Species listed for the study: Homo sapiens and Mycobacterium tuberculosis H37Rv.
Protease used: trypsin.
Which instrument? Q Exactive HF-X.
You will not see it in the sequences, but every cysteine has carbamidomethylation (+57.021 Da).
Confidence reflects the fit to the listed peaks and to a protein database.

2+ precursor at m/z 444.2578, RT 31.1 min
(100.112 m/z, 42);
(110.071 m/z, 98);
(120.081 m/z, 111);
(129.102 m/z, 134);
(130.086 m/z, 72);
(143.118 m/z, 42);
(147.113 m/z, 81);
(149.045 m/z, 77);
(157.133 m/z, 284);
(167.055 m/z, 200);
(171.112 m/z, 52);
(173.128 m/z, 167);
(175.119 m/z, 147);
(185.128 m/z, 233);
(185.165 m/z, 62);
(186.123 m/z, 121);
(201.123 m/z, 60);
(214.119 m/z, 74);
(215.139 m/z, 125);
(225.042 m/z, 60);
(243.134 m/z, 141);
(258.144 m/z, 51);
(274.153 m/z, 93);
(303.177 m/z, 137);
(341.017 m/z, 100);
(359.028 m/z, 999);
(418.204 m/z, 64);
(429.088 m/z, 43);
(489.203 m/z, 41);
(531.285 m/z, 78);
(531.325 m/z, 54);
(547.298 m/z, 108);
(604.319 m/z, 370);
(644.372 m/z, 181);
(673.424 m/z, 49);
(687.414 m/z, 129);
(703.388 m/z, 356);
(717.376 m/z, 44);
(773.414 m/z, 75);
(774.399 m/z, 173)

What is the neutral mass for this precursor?
First m/z − 1.00728, then × 2: 886.501 Da.

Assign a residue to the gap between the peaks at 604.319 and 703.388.
The gap is 99.069, which matches valine (V), residue mass 99.068.

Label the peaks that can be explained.
175.119 = y1 +R | 547.298 = y4 +PQF | 274.153 = y4 2+ | 604.319 = y5 +G | 703.388 = y6 +V | 185.128 = b2 +AL | 157.133 = a2 | 120.081 = F immonium

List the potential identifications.
ALVGPQFR
P(correct): 98%

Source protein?
Uncharacterized protein Rv0738 (Rv0738, P9WKS3, Mycobacterium tuberculosis), residues 144 to 151.

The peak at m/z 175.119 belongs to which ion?
What appears at m/z 175.119 is y1, namely the last residue (R), charge 1+.